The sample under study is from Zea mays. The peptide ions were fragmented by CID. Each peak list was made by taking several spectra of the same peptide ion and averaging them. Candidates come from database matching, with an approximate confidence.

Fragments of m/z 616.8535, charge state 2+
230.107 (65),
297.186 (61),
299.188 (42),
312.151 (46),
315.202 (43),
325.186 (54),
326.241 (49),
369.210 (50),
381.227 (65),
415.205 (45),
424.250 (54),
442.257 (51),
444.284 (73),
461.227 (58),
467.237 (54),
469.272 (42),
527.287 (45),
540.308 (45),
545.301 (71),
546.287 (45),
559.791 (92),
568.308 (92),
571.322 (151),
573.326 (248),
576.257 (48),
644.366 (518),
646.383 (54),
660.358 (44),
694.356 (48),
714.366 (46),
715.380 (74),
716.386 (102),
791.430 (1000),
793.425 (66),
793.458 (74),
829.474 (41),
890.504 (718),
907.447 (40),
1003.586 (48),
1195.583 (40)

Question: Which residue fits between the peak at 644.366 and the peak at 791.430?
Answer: That is a gap of 147.064, so it matches phenylalanine (F) (residue mass 147.068).

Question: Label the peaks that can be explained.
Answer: y4 = 444.284; y5 = 573.326; y6 = 644.366; y7 = 791.430; y8 = 890.504; y9 = 1003.586; b3 = 230.107; b5 = 442.257; b7 = 660.358; b4-H2O = 325.186; b5-H2O = 424.250; b6-H2O = 571.322

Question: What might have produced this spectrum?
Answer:
#1 AGTIVFAEVLGR (firm, 99%)

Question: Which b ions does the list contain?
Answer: b3, b5 and b7.

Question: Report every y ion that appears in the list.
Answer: y4, y5, y6, y7, y8 and y9.